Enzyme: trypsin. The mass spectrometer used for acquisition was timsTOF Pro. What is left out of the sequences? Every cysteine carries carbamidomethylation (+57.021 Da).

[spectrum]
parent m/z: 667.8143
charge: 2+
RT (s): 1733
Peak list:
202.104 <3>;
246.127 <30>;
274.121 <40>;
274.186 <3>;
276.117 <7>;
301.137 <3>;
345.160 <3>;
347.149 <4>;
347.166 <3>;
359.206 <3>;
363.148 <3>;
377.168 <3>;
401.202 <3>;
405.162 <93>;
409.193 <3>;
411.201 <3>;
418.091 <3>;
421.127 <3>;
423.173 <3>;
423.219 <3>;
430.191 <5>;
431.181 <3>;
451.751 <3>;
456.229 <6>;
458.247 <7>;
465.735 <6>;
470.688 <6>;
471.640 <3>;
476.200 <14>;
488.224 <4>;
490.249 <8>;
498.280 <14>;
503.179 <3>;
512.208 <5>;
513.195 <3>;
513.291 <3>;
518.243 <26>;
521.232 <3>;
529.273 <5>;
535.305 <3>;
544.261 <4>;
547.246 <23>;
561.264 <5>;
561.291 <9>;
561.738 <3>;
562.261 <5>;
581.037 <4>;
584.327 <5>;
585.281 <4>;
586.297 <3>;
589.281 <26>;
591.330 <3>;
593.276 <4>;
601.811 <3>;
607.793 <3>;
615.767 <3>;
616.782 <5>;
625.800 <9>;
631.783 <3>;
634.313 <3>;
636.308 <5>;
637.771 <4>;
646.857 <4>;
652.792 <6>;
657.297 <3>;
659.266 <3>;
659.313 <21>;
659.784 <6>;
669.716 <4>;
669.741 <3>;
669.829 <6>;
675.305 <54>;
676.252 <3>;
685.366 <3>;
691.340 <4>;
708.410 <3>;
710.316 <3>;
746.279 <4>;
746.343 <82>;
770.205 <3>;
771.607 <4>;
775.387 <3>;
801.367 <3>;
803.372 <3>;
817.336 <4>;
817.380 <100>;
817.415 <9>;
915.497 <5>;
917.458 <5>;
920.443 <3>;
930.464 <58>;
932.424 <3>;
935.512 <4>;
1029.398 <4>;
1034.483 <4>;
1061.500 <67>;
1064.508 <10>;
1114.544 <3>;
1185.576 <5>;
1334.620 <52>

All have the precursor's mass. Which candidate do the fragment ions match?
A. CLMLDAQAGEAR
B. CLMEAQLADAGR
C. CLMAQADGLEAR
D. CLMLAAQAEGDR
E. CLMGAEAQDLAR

D
b and y ions matched to peaks: 8 for A, 5 for B, 7 for C, 13 for D and 5 for E.

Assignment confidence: firm
Labelled peaks:
- a2, 246.127
- b2, 274.121
- y3, 347.166
- a3, 377.168
- b3, 405.162
- y8(2+), 409.193
- y9(2+), 465.735
- a4, 490.249
- b4, 518.243
- y5, 547.246
- a5, 561.291
- b5, 589.281
- y6-H2O, 657.297
- y6, 675.305
- y7, 746.343
- y8, 817.380
- y9, 930.464
- y10, 1061.500
- prec, 1334.620